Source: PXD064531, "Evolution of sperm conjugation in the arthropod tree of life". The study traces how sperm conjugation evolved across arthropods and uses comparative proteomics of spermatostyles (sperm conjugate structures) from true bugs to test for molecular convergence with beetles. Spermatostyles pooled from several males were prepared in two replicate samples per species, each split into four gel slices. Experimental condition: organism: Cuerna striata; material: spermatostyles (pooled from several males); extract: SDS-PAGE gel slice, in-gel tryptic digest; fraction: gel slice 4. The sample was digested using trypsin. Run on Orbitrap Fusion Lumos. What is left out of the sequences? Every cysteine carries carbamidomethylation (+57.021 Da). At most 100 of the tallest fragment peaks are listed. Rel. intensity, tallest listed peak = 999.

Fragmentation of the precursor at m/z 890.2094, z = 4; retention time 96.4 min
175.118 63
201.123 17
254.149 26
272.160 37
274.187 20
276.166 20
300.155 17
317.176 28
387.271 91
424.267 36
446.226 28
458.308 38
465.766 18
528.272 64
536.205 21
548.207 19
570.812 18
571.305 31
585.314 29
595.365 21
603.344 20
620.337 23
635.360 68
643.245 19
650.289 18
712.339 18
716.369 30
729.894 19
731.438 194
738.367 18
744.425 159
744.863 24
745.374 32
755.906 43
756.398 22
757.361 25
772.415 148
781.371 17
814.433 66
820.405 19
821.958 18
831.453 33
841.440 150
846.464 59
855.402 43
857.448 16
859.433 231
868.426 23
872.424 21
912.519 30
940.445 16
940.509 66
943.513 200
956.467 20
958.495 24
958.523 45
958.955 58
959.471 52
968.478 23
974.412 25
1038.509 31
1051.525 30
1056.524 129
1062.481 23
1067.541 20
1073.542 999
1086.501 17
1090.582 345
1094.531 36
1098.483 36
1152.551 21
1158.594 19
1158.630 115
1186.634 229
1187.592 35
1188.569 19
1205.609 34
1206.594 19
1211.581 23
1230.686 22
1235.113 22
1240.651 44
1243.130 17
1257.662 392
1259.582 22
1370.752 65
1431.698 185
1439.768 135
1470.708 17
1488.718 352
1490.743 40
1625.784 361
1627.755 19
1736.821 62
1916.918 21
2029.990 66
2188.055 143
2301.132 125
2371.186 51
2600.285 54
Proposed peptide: GPLRPNHSVDLALSAIYQHGPEDFPDKTDVIR, very high, 99%
Explained intensity: 79%; Cleavages seen: 21 of 31
Identified fragments:
m/z 175.12: y1
m/z 387.27: y3
m/z 603.34: y5
m/z 731.44: y6
m/z 846.46: y7
m/z 943.51: y8
m/z 1090.58: y9
m/z 1205.61: y10
m/z 1431.70: y12
m/z 1488.72: y13
m/z 744.86: y13++
m/z 1625.78: y14
m/z 1916.92: y16
m/z 958.96: y16++
m/z 2029.99: y17
m/z 2188.06: y19
m/z 1094.53: y19++
m/z 2301.13: y20
m/z 1243.13: y22++
m/z 2600.29: y23
m/z 424.27: b4
m/z 635.36: b6
m/z 772.42: b7
m/z 958.52: b9
m/z 1073.54: b10
m/z 1186.63: b11
m/z 1257.66: b12
m/z 1370.75: b13
m/z 872.42: b24+++
m/z 1187.59: y10-H2O
m/z 1188.57: y10-NH3
m/z 1470.71: y13-H2O
m/z 1736.82: y15-NH3
m/z 868.43: y15-H2O++
m/z 841.44: b8-H2O
m/z 940.51: b9-H2O
m/z 1056.52: b10-NH3
m/z 528.27: b10-H2O++
m/z 1240.65: b12-NH3
m/z 620.34: b12-H2O++
m/z 1439.77: b14-H2O
m/z 755.91: b15-H2O++
m/z 756.40: b15-NH3++
m/z 958.50: b18-NH3++
m/z 744.43: a7
m/z 1158.63: a11
m/z 201.12: internal LS
m/z 254.15: internal ALS-H2O
m/z 272.16: internal ALS
m/z 300.16: internal DLA
m/z 650.29: internal PNHSVD